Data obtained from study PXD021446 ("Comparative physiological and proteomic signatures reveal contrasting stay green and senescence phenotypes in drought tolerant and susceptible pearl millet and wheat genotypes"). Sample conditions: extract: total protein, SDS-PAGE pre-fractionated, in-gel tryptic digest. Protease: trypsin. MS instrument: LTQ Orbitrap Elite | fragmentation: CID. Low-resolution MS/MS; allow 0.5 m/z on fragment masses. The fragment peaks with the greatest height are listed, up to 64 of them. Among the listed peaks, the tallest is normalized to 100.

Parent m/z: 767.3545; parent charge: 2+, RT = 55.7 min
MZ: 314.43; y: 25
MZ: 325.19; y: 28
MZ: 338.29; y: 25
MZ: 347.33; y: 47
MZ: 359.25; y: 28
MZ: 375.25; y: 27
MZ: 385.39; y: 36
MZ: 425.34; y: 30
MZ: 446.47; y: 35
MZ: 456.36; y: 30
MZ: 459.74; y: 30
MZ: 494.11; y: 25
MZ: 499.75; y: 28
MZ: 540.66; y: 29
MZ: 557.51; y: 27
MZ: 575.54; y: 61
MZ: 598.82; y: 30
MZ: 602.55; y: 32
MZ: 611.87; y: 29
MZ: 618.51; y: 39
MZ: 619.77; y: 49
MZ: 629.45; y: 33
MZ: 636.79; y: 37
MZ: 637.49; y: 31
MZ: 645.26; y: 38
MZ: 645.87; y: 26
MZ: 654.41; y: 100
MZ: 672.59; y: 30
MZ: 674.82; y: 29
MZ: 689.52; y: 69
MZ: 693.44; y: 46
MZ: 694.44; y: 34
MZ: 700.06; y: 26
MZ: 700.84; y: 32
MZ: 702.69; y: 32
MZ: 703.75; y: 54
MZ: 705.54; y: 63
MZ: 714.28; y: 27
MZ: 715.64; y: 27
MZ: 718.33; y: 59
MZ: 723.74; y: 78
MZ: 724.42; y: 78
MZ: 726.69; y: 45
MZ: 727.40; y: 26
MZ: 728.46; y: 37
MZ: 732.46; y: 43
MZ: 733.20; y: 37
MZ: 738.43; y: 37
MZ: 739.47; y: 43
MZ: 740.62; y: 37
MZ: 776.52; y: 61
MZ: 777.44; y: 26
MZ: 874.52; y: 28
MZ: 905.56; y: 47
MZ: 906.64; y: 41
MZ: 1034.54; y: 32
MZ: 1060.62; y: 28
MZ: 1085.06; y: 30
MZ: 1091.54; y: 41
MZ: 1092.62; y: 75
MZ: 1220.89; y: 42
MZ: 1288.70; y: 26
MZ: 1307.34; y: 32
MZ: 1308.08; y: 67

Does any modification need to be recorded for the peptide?
No, none.

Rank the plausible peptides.
LLSEGEESNEAEAR, high

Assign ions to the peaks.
[(654.41, "y12^2"), (689.52, "y6"), (575.54, "y5"), (776.52, "y7"), (905.56, "y8"), (1220.89, "y11"), (1091.54, "y10"), (446.47, "y4"), (629.45, "b6"), (1034.54, "y9"), (425.34, "b4-H2O"), (1060.62, "a10"), (375.25, "y3"), (557.51, "y5-H2O"), (777.44, "y7 13C"), (1288.70, "b12"), (314.43, "b3")]

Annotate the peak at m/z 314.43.
Peak at m/z 314.43, assigned b3: the first 3 residues (LLS), charge 1+.

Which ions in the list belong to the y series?
y3, y4, y5, y6, y7, y8, y9, y10, y11 and y12.